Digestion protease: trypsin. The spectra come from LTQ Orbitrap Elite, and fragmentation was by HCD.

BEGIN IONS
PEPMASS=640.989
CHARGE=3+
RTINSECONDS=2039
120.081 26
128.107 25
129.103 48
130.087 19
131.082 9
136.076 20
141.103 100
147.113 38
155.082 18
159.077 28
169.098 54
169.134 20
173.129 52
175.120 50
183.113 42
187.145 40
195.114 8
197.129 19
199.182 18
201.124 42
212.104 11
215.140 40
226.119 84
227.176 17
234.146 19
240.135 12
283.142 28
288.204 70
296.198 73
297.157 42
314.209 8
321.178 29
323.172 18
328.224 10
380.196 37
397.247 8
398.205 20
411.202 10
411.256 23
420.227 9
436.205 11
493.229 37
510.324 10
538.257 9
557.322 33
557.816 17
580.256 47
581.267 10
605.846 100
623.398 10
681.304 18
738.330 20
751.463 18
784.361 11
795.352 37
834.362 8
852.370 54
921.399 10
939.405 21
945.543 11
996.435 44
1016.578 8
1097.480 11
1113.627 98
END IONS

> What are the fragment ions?
- 147.113: y(1)
- 234.146: y(2)
- 321.178: y(3)
- 436.205: y(4)
- 493.229: y(5)
- 580.256: y(6)
- 681.304: y(7)
- 738.330: y(8)
- 795.352: y(9)
- 852.370: y(10)
- 939.405: y(11)
- 996.435: y(12)
- 1097.480: y(13)
- 201.124: b(2)
- 314.209: b(3)
- 129.103: y(1)-H2O
- 130.087: y(1)-NH3
- 834.362: y(10)-H2O
- 921.399: y(11)-H2O
- 183.113: b(2)-H2O
- 296.198: b(3)-H2O
- 173.129: a(2)
- 226.119: PAG internal
- 297.157: PAGA internal
- 328.224: TLL internal
- 398.205: PAGAT internal

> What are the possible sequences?
VTLLTPAGATGSGGGTSGDSSK
Confidence: very high, 99%
Alternatives: none found

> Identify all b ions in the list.
b2 and b3.

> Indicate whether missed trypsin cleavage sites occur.
No.

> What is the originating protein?
Regulator of nonsense transcripts 3B (UPF3B, Q9BZI7), residues 14 to 35.